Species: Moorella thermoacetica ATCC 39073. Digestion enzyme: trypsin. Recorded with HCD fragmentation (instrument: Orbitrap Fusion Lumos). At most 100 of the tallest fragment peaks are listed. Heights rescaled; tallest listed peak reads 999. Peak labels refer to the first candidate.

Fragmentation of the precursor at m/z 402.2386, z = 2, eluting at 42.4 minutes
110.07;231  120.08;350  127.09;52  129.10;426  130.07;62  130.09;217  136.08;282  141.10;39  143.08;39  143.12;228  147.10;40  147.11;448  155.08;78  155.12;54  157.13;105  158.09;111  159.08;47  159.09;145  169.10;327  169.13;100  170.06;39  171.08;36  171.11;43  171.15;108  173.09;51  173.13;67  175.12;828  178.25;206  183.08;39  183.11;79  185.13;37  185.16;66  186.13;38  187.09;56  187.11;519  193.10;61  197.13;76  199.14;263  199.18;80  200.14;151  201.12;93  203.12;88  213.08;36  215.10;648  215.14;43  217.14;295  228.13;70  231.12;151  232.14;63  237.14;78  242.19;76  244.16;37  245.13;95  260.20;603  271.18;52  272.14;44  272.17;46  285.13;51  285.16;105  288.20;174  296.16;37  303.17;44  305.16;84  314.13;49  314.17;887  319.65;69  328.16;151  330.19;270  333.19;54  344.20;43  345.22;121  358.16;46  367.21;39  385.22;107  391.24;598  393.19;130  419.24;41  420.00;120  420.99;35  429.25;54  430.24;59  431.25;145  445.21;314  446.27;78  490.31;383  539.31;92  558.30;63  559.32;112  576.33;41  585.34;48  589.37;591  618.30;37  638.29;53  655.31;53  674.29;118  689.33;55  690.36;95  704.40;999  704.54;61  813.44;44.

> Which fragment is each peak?
  129.10 y1-H2O
  130.09 y1-NH3
  147.11 y1
  187.11 a2
  215.10 b2
  242.19 y2-H2O
  260.20 y2
  314.17 b3
  330.19 internal VVM
  391.24 y3
  445.21 internal DVVM
  490.31 y4
  589.37 y5
  704.40 y6

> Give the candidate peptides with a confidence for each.
VDVVMLK
Probability: 99%
Likely co-fragmented peptide: IMVDLGR (2+), giving y1 175.12, y2 232.14, b2 245.13, b3 344.20, y3 345.22, y5 559.32, y6 690.36